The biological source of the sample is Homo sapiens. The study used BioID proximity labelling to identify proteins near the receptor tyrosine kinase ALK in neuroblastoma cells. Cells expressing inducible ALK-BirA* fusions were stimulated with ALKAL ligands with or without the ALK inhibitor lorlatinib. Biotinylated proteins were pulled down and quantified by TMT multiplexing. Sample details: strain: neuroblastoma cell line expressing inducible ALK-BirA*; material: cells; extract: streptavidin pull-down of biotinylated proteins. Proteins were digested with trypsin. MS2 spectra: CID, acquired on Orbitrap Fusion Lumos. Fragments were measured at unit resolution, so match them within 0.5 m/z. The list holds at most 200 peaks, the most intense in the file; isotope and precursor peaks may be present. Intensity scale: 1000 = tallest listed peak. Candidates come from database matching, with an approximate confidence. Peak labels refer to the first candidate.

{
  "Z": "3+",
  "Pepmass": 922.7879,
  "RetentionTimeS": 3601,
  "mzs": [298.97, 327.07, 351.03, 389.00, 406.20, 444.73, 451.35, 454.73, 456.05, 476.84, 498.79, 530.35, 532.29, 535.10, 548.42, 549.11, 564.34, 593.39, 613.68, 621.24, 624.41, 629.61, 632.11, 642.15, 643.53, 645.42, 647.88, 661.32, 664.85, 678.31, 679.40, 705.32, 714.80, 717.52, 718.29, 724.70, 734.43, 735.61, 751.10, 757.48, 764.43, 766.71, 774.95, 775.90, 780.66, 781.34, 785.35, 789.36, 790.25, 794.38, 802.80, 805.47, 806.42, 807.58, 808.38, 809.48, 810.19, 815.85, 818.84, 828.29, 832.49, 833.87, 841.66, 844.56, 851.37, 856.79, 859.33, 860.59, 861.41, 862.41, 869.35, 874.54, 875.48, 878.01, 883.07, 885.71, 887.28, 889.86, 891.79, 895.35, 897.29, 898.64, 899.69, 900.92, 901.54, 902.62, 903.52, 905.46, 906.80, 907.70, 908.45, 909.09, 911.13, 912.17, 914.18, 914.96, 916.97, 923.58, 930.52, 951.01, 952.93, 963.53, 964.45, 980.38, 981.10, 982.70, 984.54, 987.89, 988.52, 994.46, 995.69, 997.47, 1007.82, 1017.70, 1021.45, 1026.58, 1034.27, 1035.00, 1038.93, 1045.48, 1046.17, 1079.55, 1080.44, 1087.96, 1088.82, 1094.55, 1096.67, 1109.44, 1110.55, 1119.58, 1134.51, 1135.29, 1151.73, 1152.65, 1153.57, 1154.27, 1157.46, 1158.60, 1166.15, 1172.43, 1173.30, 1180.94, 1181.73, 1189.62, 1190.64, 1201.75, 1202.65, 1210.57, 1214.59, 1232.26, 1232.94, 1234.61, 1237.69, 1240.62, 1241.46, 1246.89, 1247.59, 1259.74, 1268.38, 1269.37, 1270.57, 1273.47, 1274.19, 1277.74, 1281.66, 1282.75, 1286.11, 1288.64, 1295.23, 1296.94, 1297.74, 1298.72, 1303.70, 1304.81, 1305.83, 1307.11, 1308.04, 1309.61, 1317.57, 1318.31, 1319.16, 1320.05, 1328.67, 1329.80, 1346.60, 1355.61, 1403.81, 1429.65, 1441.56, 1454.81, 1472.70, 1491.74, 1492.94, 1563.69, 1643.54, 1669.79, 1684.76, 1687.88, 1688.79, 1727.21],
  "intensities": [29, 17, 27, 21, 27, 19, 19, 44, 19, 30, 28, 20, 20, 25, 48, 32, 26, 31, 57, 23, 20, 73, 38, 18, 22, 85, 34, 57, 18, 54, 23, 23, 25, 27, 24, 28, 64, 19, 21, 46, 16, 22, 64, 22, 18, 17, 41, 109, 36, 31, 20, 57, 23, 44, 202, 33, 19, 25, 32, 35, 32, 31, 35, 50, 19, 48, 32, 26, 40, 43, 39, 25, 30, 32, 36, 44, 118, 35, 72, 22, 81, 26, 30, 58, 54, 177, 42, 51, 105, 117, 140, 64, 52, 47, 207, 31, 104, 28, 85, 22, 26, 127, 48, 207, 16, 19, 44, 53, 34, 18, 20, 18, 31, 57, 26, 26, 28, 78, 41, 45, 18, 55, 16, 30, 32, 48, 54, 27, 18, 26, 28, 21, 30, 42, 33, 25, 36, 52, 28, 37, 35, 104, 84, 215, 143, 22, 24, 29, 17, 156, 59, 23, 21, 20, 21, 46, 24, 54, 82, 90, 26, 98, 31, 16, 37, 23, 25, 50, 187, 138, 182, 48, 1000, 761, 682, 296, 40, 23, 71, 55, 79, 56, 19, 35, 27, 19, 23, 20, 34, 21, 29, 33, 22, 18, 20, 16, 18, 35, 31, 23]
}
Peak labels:
* 734.43 = y6
* 862.41 = y7
* 963.53 = y8
* 1189.62 = y10
* 887.28 = y14^2
* 930.52 = y15^2
* 980.38 = y16^2
* 1180.94 = y19^2
* 808.38 = b4
* 907.70 = b5
* 789.36 = b10^2
* 902.62 = b12^2
* 1296.94 = b19^2
* 916.97 = p-18^3
* 735.61 = y6+i
* 809.48 = b4+i
* 964.45 = y8+i
* 1190.64 = y10+i
Possible peptides:
* [+304.2071]-TWSEVSYTYRPETQGQSWTR (prob. 99%)
Mods: a TMTpro tag on the N-terminus | Elemental formula: C117[13C]7H181N31[15N]2O39 | Precursor error: +1.8 ppm | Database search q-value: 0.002 | From protein: USP6 N-terminal-like protein (USP6NL, Q92738) | Position in protein: 735-754 | Measured neutral mass: 2765.342 Da | Residues whose order the peaks leave open: W2-E4, Y7-R10, P11-E12, G15-T19